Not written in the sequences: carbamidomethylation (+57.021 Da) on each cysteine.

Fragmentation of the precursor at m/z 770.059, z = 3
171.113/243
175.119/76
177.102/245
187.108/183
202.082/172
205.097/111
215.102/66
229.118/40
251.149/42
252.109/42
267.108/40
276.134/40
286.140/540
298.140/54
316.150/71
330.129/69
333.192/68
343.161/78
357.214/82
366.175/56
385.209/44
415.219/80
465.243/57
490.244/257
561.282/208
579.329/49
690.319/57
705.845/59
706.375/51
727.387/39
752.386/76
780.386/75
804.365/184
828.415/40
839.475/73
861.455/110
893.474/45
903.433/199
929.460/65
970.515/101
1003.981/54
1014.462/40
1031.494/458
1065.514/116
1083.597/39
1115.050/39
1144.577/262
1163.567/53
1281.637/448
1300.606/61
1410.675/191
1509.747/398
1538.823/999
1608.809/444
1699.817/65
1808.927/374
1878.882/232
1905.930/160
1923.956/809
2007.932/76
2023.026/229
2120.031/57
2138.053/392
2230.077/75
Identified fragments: 175.12 = y1+, 490.24 = y4+, 561.28 = y5+, 690.32 = y6+, 804.37 = y7+, 903.43 = y8+, 1031.49 = y9+, 1144.58 = y10+, 1281.64 = y11+, 1410.68 = y12+, 705.85 = y12++, 1509.75 = y13+, 1608.81 = y14+, 861.46 = y15++, 1808.93 = y16+, 1923.96 = y17+, 2023.03 = y18+, 2138.05 = y19+, 171.11 = b2+, 286.14 = b3+, 385.21 = b4+, 1014.46 = y9-NH3+, 1905.93 = y17-H2O+, 2120.03 = y19-H2O+, 357.21 = a4+, 187.11 = int DV-CO, 215.10 = int DV, 229.12 = int LD, 251.15 = int HI, 267.11 = int EH, 298.14 = int EAP, 316.15 = int DSL, 330.13 = int DVD, 343.16 = int VNE, 366.18 = int VEH, 415.22 = int VDSL, 465.24 = int VVEH
Candidates: {"GLDVDSLVVEHIQVNEAPSMR": "99%"}
Modified residues: none | Chemical formula: C98H162N28O34S | Calculated monoisotopic mass: 2307.1529 Da | Explained intensity: 70% | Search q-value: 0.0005 | Protein match: Large ribosomal subunit protein uL22 (NEMVEDRAFT_v1g162224, A7RSF0) | Residues: 108-128 | Precursor neutral mass: 2307.155 Da | Order not shown by the fragments: G1-L2, P18-M20

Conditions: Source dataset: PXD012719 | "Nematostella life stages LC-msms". Source species: Nematostella vectensis. The study compares proteomes, especially toxin abundances, across life stages of the sea anemone Nematostella vectensis. Unfertilized eggs (4 replicates) were re-run separately from other stages to avoid carry-over of abundant adult toxins, and one adult female sample was re-run for comparability with the earlier dataset. The proteins were cleaved with trypsin. Source instrument: Q Exactive. The peak lists were processed by MaxQuant, which moves fragments of known charge to their 1+ m/z.